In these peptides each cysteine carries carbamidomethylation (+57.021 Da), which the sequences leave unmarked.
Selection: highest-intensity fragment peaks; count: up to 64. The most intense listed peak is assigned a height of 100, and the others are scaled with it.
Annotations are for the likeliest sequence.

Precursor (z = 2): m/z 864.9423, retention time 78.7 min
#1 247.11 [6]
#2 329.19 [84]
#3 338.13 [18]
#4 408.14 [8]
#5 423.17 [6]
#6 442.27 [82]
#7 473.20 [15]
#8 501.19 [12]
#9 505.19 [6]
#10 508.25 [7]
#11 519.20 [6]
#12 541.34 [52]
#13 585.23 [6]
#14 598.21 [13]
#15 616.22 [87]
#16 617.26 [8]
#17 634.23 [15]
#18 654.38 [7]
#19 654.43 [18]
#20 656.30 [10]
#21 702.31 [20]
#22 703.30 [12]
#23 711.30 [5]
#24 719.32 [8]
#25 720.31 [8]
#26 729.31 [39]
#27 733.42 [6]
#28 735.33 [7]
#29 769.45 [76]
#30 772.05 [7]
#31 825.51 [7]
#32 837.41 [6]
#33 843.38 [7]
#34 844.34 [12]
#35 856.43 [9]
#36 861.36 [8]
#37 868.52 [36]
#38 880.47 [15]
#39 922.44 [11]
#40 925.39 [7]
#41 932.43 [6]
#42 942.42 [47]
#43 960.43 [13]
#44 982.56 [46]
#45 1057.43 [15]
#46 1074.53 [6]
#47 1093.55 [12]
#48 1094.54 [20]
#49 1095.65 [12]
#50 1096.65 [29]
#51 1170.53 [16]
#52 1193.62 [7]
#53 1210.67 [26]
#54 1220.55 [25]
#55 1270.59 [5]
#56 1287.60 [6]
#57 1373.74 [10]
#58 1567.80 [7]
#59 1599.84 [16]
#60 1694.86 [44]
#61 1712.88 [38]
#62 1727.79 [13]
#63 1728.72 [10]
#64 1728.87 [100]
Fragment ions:
329.19: y3
338.13: b3-H2O
408.14: internal EYD
442.27: y4
501.19: b4-H2O
505.19: internal PEYD
519.20: b4
541.34: y5
616.22: b5-H2O
634.23: b5
654.43: y6
729.31: b6-H2O
769.45: y7
856.43: precursor-NH3(2+)
861.36: b7
868.52: y8
932.43: a8
942.42: b8-H2O
960.43: b8
982.56: y9
1057.43: b9-H2O
1095.65: y10
1170.53: b10-H2O
1210.67: y11
1287.60: b11
1373.74: y12
1599.84: y14
1728.87: precursor
Possible identities:
1. EPEYDLNVDIVLPGR	99%
Monoisotopic mass: 1727.8730 Da | Error: -1.7 ppm | Explained intensity: 67% | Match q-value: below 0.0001 | Measured neutral mass: 1727.870 Da

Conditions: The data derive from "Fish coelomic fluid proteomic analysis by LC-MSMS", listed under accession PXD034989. Enzymatic digestion was performed using trypsin. What were the spectra measured on? timsTOF Pro.